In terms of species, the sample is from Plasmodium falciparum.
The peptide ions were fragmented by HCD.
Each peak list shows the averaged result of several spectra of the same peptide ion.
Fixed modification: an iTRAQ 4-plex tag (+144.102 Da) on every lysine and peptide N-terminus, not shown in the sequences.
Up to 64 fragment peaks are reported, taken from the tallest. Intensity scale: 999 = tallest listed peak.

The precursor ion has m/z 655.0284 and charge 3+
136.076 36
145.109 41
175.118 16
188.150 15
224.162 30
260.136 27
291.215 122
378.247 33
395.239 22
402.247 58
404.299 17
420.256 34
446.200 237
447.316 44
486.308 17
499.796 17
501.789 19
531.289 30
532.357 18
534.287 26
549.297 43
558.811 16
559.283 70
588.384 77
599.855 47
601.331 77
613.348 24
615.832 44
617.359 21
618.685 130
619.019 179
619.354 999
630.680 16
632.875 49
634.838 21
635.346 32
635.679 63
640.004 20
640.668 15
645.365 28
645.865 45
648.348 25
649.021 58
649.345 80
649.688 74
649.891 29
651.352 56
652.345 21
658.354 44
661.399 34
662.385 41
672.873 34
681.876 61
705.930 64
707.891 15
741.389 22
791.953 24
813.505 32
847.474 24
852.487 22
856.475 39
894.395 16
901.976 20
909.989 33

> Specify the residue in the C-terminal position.
Lysine [K].

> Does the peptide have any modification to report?
No, nothing to report.

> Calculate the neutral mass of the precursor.
1962.063 Da, i.e. (m/z − 1.00728) × 3.

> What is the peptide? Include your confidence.
DLIDEKNNAIEEK
How sure: 0.99

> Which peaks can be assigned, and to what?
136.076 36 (none)
145.109 41 (tag ion)
175.118 16 (none)
188.150 15 (none)
224.162 30 (none)
260.136 27 (b1+)
291.215 122 (y1+)
378.247 33 (none)
395.239 22 (none)
402.247 58 (y2-H2O+)
404.299 17 (none)
420.256 34 (y2+)
446.200 237 (none)
447.316 44 (none)
486.308 17 (b3+)
499.796 17 (none)
501.789 19 (b6++)
531.289 30 (y3-H2O+)
532.357 18 (none)
534.287 26 (none)
549.297 43 (y3+)
558.811 16 (b7++)
559.283 70 (none)
588.384 77 (none)
599.855 47 (none)
601.331 77 (b4+)
613.348 24 (none)
615.832 44 (b8++)
617.359 21 (y8++)
618.685 130 (none)
619.019 179 (none)
619.354 999 (none)
630.680 16 (none)
632.875 49 (none)
634.838 21 (none)
635.346 32 (none)
635.679 63 (none)
640.004 20 (none)
640.668 15 (none)
645.365 28 (y4-NH3+)
645.865 45 (none)
648.348 25 (none)
649.021 58 (prec-H2O+++)
649.345 80 (prec-NH3+++)
649.688 74 (prec-NH3+++ M+1)
649.891 29 (none)
651.352 56 (b9++)
652.345 21 (none)
658.354 44 (none)
661.399 34 (none)
662.385 41 (y4+)
672.873 34 (y9-H2O++)
681.876 61 (y9++)
705.930 64 (none)
707.891 15 (b10++)
741.389 22 (none)
791.953 24 (none)
813.505 32 (none)
847.474 24 (y6+)
852.487 22 (y12++)
856.475 39 (none)
894.395 16 (none)
901.976 20 (none)
909.989 33 (none)